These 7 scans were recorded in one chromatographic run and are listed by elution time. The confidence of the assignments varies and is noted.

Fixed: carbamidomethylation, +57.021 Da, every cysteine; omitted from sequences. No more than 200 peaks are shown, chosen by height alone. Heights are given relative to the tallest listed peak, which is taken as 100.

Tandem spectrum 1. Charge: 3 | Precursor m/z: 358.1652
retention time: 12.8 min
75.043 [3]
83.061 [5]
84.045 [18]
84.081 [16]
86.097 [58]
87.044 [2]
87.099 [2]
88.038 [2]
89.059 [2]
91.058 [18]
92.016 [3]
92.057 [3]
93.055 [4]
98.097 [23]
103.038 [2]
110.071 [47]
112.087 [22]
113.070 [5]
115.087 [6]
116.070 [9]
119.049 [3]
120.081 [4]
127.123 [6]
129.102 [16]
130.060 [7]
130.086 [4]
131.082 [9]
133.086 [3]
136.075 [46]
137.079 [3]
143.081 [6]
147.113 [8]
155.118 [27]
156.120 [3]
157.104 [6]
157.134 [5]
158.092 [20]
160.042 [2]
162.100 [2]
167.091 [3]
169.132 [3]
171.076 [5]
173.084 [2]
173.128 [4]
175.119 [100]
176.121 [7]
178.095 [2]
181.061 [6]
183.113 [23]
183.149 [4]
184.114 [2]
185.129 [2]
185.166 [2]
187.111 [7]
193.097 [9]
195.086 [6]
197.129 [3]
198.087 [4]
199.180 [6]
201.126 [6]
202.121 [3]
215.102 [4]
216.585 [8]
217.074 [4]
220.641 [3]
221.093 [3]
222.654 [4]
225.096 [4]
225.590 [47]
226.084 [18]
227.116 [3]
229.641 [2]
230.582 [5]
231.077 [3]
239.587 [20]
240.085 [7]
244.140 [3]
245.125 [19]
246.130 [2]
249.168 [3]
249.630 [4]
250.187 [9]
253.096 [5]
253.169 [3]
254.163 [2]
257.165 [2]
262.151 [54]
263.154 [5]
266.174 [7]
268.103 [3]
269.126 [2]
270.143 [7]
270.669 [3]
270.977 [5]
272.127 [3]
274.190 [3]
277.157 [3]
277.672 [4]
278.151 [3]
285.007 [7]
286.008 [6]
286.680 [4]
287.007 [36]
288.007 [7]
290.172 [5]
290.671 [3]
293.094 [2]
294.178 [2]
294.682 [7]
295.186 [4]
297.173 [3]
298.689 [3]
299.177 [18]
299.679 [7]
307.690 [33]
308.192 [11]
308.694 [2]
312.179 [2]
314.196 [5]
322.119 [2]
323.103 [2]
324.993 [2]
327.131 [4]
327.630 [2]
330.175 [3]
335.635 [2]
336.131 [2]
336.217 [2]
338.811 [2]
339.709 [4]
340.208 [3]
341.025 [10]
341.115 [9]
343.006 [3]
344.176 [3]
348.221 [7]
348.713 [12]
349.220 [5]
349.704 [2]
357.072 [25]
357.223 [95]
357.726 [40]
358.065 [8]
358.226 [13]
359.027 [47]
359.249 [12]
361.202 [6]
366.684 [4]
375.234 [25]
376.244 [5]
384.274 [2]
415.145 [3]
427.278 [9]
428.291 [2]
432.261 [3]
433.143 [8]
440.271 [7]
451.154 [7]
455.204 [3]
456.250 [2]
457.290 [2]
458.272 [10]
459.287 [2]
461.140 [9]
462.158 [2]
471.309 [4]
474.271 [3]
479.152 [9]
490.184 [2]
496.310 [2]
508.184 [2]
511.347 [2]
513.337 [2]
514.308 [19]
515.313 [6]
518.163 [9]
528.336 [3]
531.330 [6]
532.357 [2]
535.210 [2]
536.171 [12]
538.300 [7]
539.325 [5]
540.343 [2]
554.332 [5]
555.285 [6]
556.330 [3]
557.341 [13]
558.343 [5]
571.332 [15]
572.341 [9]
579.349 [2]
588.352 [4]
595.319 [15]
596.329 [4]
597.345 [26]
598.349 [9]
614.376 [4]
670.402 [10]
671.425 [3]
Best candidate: QD(-h2o)DHGYISR
Match confidence: 45%
Other possibilities: QDD(-h2o)HGYISR - 40%
Positional isomers that this scan does not fully resolve.
Protein: Alpha-crystallin A chain (Cryaa, P24622)
Fragment ions, assuming the first: [(175.12, "y1"), (357.22, "y3-H2O"), (86.10, "immonium L/I"), (262.15, "y2"), (110.07, "immonium H"), (136.08, "immonium Y"), (375.23, "y3"), (112.09, "immonium R-NH3"), (158.09, "y1-NH3"), (239.59, "b4++"), (245.13, "y2-NH3"), (226.08, "b2"), (84.05, "immonium Q-NH3"), (595.32, "y5"), (358.23, "y3-H2O M+1"), (518.16, "b5-NH3"), (461.14, "b4-NH3"), (176.12, "y1 M+1"), (538.30, "y4"), (230.58, "b4-H2O++"), (263.15, "y2 M+1"), (198.09, "a2"), (137.08, "immonium Y M+1"), (231.08, "b4-NH3++"), (244.14, "y2-H2O"), (87.10, "immonium L/I M+1"), (246.13, "y2-NH3 M+1"), (88.04, "immonium D")]

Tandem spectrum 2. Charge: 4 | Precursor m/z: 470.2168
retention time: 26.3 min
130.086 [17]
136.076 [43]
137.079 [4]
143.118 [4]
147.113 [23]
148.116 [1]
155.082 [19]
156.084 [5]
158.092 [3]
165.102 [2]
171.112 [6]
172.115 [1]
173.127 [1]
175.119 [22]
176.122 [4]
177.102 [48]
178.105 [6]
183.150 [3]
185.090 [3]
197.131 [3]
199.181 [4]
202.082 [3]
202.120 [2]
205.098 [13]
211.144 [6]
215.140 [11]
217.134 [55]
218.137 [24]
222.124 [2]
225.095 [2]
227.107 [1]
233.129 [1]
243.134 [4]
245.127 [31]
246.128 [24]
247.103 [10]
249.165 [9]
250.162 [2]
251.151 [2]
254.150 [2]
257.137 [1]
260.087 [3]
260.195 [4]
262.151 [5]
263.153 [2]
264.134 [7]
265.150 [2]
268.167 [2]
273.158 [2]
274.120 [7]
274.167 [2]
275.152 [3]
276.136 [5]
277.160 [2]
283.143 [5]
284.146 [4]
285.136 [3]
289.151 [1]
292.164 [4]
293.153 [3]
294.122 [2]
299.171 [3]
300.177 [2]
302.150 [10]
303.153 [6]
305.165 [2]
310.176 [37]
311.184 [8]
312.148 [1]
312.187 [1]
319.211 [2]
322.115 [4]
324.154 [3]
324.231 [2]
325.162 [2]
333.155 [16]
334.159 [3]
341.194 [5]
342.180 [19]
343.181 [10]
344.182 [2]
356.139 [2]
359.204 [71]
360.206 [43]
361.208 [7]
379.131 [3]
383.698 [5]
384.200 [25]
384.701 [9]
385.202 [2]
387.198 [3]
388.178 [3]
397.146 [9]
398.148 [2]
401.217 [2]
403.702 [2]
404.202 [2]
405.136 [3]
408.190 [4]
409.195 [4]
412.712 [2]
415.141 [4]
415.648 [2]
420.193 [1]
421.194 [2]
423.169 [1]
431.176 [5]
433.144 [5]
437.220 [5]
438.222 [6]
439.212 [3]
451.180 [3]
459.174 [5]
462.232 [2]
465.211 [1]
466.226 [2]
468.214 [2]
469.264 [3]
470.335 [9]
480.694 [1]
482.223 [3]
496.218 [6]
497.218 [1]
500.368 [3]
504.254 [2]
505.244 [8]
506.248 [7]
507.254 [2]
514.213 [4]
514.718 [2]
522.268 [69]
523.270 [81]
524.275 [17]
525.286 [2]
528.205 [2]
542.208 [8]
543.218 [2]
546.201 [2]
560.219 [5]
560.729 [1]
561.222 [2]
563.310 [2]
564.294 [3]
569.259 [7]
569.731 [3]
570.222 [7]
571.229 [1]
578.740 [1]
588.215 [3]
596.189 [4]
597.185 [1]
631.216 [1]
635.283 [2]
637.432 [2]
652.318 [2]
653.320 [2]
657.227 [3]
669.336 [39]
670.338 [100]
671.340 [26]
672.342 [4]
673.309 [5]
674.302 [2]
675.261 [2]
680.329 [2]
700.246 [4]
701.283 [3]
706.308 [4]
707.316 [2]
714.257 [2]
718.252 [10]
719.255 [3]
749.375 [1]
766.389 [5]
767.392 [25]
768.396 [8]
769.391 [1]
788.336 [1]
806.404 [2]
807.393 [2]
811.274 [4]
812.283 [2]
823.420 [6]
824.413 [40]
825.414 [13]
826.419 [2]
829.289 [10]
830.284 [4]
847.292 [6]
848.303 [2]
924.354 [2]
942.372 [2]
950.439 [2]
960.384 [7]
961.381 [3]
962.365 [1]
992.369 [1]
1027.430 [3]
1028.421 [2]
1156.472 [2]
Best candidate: GFQYILESD(-h2o)HHSGDYK
Match confidence: 65%
Other possibilities: GFQYILES(-h2o)DHHSGDYK - 20%; another sequence or form - 15%
Positional isomers that this scan does not fully resolve.
Protein: Beta-crystallin A4 (Cryba4, Q9JJV0)
Fragment ions, assuming the first: [(177.10, "a2"), (136.08, "immonium Y"), (310.18, "y2"), (147.11, "y1"), (130.09, "y1-NH3"), (333.16, "b3"), (205.10, "b2"), (397.15, "internal HSGD"), (570.22, "y10-NH3++"), (569.26, "y5"), (496.22, "b4"), (178.11, "a2 M+1"), (459.17, "internal SD(-h2o)HH"), (137.08, "immonium Y M+1"), (514.21, "y9++"), (292.16, "y2-H2O"), (322.12, "internal SD(-h2o)H"), (706.31, "y6"), (334.16, "b3 M+1"), (569.73, "y10-H2O++"), (293.15, "y2-NH3"), (1027.43, "y9"), (285.14, "y5++"), (260.09, "internal SGD"), (482.22, "y4"), (635.28, "y11++"), (707.32, "y6 M+1"), (1156.47, "y10"), (398.15, "internal HSGD M+1"), (305.17, "a3"), (514.72, "y9++ M+1"), (578.74, "y10++"), (497.22, "b4 M+1"), (148.12, "y1 M+1")]

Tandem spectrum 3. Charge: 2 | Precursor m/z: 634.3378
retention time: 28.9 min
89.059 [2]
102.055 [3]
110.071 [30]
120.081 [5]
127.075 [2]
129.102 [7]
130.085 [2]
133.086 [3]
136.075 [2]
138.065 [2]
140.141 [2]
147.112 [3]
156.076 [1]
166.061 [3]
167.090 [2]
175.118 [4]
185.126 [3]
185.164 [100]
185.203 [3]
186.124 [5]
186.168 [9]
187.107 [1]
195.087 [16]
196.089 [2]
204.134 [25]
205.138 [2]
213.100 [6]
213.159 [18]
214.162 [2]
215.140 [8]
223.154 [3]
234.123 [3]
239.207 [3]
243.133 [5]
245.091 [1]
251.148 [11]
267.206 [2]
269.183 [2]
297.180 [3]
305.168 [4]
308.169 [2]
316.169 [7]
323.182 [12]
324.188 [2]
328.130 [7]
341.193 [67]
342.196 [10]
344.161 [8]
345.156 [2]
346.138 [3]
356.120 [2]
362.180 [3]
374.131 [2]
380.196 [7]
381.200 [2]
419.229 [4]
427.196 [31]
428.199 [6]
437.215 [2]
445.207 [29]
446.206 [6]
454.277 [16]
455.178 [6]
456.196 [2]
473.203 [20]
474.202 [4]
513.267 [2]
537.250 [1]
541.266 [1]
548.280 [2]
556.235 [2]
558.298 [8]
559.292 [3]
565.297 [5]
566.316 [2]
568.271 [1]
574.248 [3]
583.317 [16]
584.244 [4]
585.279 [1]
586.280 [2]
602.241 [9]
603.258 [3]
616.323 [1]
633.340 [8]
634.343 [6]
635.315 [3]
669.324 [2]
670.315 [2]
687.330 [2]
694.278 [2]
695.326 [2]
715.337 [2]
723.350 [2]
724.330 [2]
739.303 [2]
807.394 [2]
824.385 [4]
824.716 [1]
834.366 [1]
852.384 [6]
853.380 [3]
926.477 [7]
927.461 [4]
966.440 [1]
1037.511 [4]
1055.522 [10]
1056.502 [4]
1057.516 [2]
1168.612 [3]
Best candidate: VLED(-h2o)FVEIHGK
Match confidence: 75%
Other possibilities: VLE(-h2o)DFVEIHGK - 10%; another sequence or form - 15%
Positional isomers that this scan does not fully resolve.
Protein: Alpha-crystallin A chain (Cryaa, P24622)
Fragment ions, assuming the first: [(185.16, "a2"), (341.19, "y3"), (110.07, "immonium H"), (204.13, "y2"), (473.20, "internal ED(-h2o)FV"), (213.16, "b2"), (195.09, "internal HG"), (583.32, "y5"), (454.28, "y4"), (323.18, "y3-H2O"), (251.15, "internal IH"), (342.20, "y3 M+1"), (1055.52, "y9"), (186.17, "a2 M+1"), (344.16, "internal D(-h2o)FV"), (215.14, "internal LE-CO"), (129.10, "y1-H2O"), (926.48, "y8"), (243.13, "internal LE"), (186.12, "y2-H2O"), (120.08, "immonium F"), (1037.51, "y9-H2O"), (147.11, "y1"), (223.15, "internal IH-CO"), (1168.61, "y10"), (102.06, "immonium E"), (586.28, "b5"), (130.09, "y1-NH3"), (214.16, "b2 M+1"), (437.22, "internal EIHG"), (308.17, "internal IHG"), (205.14, "y2 M+1"), (196.09, "internal HG M+1"), (324.19, "y3-H2O M+1"), (245.09, "internal D(-h2o)F"), (187.11, "y2-NH3"), (568.27, "b5-H2O")]

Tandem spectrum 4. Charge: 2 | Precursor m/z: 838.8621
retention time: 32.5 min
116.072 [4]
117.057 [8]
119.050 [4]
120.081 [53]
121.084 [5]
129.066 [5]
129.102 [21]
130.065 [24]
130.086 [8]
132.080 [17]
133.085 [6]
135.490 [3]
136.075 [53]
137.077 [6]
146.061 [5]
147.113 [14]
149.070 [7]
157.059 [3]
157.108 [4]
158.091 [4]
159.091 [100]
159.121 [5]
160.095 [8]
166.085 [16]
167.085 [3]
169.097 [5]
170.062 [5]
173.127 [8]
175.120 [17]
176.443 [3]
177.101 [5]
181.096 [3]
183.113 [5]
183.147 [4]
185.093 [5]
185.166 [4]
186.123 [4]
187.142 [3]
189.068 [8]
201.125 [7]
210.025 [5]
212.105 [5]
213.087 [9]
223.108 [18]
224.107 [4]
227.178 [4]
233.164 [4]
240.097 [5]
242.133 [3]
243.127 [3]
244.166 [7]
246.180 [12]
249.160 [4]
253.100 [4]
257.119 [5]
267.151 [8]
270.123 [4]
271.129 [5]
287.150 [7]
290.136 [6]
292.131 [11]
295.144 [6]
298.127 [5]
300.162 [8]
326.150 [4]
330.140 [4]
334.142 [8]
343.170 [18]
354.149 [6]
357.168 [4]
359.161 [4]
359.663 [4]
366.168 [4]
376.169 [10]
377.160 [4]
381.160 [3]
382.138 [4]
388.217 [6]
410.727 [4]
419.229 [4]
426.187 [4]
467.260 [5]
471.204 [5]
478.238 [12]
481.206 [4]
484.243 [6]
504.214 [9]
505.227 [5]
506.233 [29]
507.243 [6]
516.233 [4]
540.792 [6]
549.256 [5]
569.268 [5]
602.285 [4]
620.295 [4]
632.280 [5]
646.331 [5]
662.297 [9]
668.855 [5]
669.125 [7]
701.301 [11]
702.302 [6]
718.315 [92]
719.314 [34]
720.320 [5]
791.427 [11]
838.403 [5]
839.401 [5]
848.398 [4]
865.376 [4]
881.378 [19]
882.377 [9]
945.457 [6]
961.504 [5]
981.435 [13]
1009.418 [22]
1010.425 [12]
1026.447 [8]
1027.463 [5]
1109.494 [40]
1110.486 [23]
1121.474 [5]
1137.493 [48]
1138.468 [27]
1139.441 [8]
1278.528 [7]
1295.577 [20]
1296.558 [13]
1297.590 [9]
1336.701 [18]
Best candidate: RGEYPDYQQWMGF
Match confidence: 99%
Error: +0.4 ppm
Bond coverage: 9 of 12
Fragment ions: [(159.09, "immonium W"), (718.32, "b6"), (136.08, "immonium Y"), (120.08, "immonium F"), (1137.49, "b9"), (1109.49, "a9"), (719.31, "b6 M+1"), (506.23, "b4"), (1009.42, "b8"), (881.38, "b7"), (343.17, "b3"), (223.11, "y2"), (166.09, "y1"), (981.44, "a8"), (478.24, "a4"), (1010.43, "b8 M+1"), (292.13, "internal YQ"), (701.30, "b6-NH3"), (882.38, "b7 M+1"), (662.30, "b10++"), (213.09, "internal PD"), (160.10, "immonium W M+1"), (189.07, "internal MG"), (702.30, "b6-NH3 M+1"), (137.08, "immonium Y M+1"), (354.15, "y3"), (720.32, "b6 M+2"), (185.09, "internal PD-CO"), (505.23, "b8++"), (121.08, "immonium F M+1"), (359.66, "b6++"), (326.15, "b3-NH3")]

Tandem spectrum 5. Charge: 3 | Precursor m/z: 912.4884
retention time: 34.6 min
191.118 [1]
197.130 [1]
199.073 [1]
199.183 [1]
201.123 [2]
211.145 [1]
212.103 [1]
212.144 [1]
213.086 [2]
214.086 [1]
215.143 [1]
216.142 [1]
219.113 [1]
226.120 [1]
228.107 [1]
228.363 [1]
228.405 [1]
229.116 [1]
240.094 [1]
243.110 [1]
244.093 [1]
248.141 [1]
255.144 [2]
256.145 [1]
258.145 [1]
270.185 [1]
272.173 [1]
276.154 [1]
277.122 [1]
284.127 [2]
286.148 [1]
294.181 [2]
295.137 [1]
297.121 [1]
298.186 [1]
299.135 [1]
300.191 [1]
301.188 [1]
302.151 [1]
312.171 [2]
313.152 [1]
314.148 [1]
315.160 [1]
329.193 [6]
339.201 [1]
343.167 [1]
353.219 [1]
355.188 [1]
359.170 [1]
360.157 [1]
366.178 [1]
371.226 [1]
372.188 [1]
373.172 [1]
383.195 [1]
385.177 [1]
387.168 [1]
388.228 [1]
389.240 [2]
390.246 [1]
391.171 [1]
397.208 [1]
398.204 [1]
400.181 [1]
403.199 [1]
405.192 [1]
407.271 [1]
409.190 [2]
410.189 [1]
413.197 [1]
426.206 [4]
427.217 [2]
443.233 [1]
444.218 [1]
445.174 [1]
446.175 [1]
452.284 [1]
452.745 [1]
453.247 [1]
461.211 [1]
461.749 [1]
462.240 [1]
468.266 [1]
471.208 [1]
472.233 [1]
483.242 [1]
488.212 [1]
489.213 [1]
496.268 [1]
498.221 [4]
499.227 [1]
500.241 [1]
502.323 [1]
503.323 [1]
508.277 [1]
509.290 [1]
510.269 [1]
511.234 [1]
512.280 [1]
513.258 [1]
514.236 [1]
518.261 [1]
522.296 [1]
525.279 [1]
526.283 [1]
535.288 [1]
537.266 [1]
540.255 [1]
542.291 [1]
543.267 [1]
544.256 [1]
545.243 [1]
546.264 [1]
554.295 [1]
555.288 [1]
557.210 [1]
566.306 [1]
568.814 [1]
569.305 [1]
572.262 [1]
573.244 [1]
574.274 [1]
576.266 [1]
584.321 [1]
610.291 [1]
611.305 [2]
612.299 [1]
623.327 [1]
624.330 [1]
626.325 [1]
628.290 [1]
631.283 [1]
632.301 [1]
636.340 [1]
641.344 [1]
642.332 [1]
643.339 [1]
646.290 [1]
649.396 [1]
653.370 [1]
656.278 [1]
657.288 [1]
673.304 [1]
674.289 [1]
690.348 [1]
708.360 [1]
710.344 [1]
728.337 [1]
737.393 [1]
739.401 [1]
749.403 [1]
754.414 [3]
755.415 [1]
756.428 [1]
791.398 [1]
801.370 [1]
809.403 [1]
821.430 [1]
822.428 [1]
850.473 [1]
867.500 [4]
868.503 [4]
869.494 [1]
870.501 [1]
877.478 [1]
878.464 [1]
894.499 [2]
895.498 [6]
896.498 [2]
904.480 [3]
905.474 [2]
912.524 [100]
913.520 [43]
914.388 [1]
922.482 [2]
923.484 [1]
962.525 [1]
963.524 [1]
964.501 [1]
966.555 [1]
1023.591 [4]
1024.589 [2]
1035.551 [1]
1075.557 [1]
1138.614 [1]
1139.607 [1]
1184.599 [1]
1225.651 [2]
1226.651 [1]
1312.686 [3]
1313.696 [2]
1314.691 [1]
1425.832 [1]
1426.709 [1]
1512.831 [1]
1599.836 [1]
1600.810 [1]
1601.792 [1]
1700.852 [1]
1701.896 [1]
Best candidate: IPADVDPLTITSSLSSDGVLTVN(-nh3)GPRK
Match confidence: 35%
Other possibilities: another sequence or form - 65%
Fragment ions: [(498.22, "internal PADVD"), (867.50, "y8"), (1023.59, "y10"), (1312.69, "y13"), (904.48, "b9-H2O"), (754.41, "y7"), (611.31, "b6"), (1313.70, "y13 M+1"), (922.48, "b9"), (1225.65, "y12"), (1024.59, "y10 M+1"), (427.22, "internal DPLT"), (1138.61, "y11"), (708.36, "b7"), (821.43, "b8"), (371.23, "internal GVLT"), (499.23, "internal PADVD M+1"), (1700.85, "y17"), (211.15, "b2"), (1599.84, "y16"), (1226.65, "y12 M+1"), (923.48, "b9 M+1"), (554.30, "y5"), (755.42, "y7 M+1"), (653.37, "y6"), (397.21, "b4"), (636.34, "y6-NH3"), (850.47, "y8-NH3"), (791.40, "y16-H2O++"), (1035.55, "b10"), (1314.69, "y13 M+2"), (822.43, "b8 M+1"), (1512.83, "y15"), (966.56, "y9"), (737.39, "y7-NH3"), (690.35, "b7-H2O"), (537.27, "y5-NH3"), (496.27, "b5")]

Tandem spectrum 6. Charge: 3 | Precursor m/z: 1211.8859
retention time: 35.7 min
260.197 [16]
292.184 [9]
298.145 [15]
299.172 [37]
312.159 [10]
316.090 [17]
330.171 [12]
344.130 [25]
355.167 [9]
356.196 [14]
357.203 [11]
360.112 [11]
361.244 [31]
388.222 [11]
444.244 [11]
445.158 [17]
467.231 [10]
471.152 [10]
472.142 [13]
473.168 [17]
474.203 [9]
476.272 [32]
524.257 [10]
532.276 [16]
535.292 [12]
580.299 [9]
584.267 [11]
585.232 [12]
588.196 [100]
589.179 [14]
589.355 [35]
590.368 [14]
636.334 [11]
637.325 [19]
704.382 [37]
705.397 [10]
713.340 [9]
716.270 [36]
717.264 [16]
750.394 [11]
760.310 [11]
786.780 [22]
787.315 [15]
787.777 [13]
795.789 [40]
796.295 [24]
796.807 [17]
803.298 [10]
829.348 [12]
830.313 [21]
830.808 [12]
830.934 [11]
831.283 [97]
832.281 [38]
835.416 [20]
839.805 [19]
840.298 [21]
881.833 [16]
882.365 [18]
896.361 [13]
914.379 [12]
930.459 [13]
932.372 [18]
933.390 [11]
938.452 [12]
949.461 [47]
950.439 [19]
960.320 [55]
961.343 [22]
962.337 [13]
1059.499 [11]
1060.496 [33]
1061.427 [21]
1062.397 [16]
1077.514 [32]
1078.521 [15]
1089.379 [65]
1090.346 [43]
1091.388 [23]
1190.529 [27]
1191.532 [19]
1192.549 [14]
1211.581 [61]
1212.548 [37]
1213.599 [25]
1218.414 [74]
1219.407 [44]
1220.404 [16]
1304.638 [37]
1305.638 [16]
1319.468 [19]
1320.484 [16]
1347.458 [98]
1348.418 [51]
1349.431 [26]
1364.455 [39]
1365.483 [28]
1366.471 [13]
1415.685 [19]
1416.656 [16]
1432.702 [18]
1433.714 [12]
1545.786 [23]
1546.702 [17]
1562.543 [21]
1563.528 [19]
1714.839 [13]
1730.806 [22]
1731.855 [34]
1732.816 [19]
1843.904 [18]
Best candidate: M(ox)VD(-h2o)EDQDEEEEKDSILGQLQNLQNMDLDTIK
Match confidence: 70%
Other possibilities: M(ox)VDE(-h2o)DQDEEEEKDSILGQLQNLQNMDLDTIK - 10%; M(ox)VDED(-h2o)QDEEEEKDSILGQLQNLQNMDLDTIK - 5%; another sequence or form - 15%
Positional isomers that this scan does not fully resolve.
Protein: Complexin-4 (Cplx4, Q80WM3)
Fragment ions, assuming the first: [(588.20, "b5"), (1347.46, "b11"), (831.28, "b7"), (1218.41, "b10"), (1089.38, "b9"), (960.32, "b8"), (949.46, "y8"), (1219.41, "b10 M+1"), (795.79, "b13++"), (832.28, "b7 M+1"), (704.38, "y6"), (299.17, "internal LGQ"), (1304.64, "y11"), (716.27, "b6"), (589.36, "y5"), (1060.50, "y9-NH3"), (476.27, "y4"), (1077.51, "y9"), (361.24, "y3"), (344.13, "b3"), (796.30, "b13++ M+1"), (1545.79, "y13"), (786.78, "b13-H2O++"), (830.31, "b14-H2O++"), (835.42, "y7"), (1415.69, "y12-NH3"), (1432.70, "y12"), (473.17, "b4"), (260.20, "y2"), (1220.40, "b10 M+2"), (1305.64, "y11 M+1"), (1078.52, "y9 M+1"), (1433.71, "y12 M+1"), (830.81, "b14-H2O++ M+1"), (1059.50, "y9-H2O"), (444.24, "internal KDSI"), (474.20, "internal NMDL")]

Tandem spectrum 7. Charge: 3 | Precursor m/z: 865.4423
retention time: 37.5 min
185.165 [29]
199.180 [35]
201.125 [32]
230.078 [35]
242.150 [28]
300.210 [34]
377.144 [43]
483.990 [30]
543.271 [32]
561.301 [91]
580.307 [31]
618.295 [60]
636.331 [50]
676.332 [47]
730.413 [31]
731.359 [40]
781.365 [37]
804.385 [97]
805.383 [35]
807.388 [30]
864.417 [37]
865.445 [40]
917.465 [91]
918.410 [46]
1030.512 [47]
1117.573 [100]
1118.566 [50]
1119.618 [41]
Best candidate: NDFQLIGIQDGYLSLLQDSGE(me)VR
Match confidence: 35%
Other possibilities: another sequence or form - 65%
Fragment ions: [(1117.57, "y10"), (804.39, "y7"), (917.47, "y8"), (561.30, "y5"), (618.30, "b5"), (676.33, "y6"), (377.14, "b3"), (865.45, "p+++"), (731.36, "b6"), (230.08, "b2"), (805.38, "y7 M+1"), (201.13, "internal LS"), (242.15, "internal QL")]

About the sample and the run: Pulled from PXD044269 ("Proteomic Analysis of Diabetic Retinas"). The sample under study is from Mus musculus. The protease here was trypsin. Precursors were fragmented using HCD; instrument: LTQ Orbitrap Velos.